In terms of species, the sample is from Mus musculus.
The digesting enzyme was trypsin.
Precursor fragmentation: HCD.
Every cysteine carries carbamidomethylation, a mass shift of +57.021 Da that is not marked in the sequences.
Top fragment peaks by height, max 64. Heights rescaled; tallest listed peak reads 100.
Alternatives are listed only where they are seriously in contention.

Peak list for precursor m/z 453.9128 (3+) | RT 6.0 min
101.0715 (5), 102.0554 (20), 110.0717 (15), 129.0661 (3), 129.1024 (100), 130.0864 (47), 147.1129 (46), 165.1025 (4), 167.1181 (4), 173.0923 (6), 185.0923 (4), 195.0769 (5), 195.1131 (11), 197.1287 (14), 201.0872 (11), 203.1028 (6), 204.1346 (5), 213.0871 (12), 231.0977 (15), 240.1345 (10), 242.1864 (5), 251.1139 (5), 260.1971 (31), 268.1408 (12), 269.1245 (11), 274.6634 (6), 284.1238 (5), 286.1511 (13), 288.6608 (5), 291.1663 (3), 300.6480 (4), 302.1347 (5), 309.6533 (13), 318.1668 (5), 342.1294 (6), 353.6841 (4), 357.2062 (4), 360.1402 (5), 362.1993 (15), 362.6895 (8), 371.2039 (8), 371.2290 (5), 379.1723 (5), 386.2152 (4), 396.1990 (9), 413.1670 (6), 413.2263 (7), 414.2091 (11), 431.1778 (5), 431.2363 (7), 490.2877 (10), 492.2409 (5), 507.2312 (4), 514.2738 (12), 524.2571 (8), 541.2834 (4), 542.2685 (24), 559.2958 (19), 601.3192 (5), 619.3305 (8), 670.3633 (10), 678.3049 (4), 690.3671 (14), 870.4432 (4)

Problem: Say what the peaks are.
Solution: 147.1129 (y1), 260.1971 (y2), 490.2877 (y4), 619.3305 (y5), 690.3671 (y6), 286.1511 (b2), 414.2091 (b3), 542.2685 (b4), 670.3633 (b5), 371.2039 (b6^2+), 870.4432 (b7), 129.1024 (y1-18), 130.0864 (y1-17), 242.1864 (y2-18), 371.2290 (y3-18), 601.3192 (y5-18), 268.1408 (b2-18), 269.1245 (b2-17), 396.1990 (b3-18), 524.2571 (b4-18), 362.1993 (b6-18^2+), 362.6895 (b6-17^2+), 102.0554 (a1), 386.2152 (a3), 514.2738 (a4), 173.0923 (internal AE-28), 201.0872 (internal AE), 203.1028 (internal ET-28), 213.0871 (internal ET-18), 231.0977 (internal ET), 284.1238 (internal AET-18), 302.1347 (internal AET), 342.1294 (internal ETE-18), 360.1402 (internal ETE), 413.2263 (internal RQQ), 431.1778 (internal AETE), 101.0715 (Imm-Q)

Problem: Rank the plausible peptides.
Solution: ERQQKAETELK 0.99

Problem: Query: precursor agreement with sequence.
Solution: The m/z should be 453.9124 in theory, so the error is +0.9 ppm.

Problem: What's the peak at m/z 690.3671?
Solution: The identity of the m/z 690.3671 peak is y6: the last 6 residues (AETELK), charge 1+.